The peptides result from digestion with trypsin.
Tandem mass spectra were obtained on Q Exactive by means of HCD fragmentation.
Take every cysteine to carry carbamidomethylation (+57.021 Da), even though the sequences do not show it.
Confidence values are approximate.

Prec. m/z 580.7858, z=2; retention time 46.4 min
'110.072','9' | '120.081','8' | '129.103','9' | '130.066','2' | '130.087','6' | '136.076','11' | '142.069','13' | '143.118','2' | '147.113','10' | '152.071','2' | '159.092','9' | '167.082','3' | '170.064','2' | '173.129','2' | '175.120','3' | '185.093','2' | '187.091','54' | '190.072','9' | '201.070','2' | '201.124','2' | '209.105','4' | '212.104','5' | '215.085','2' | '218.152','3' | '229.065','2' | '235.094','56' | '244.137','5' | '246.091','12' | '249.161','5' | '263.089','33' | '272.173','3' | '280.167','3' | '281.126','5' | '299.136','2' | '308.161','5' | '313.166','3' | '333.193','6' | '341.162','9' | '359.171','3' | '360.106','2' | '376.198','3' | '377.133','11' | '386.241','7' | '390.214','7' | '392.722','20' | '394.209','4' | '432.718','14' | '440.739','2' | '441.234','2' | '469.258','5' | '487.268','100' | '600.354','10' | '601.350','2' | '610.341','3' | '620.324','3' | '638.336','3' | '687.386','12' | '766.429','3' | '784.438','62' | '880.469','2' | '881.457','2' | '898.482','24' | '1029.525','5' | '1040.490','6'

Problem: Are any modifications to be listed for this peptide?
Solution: No.

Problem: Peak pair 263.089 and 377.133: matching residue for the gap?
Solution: With a residue mass of 114.043, asparagine (N) matches the gap of 114.044.

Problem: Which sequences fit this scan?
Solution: MMNPSLPGWK (almost certain, 99%)

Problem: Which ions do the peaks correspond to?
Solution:
y1-H2O	129.103
y1-NH3	130.087
y1	147.113
immonium W	159.092
int PS-H2O	167.082
int SL-CO	173.129
int PS	185.093
int SL	201.124
int NP	212.104
a2	235.094
int MN	246.091
b2	263.089
int NPS-H2O	281.126
int NPS	299.136
y2	333.193
int PGW	341.162
b3-NH3	360.106
b3	377.133
y3	390.214
y7++	392.722
y8-H2O++	440.739
y8-NH3++	441.234
y4-H2O	469.258
y4	487.268
y5	600.354
int PSLPGW	638.336
y6	687.386
y7-H2O	766.429
y7	784.438
y8-H2O	880.469
y8-NH3	881.457
y8	898.482
y9	1029.525

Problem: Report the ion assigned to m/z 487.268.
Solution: Peak at m/z 487.268, assigned y4: the last 4 residues (PGWK), charge 1+.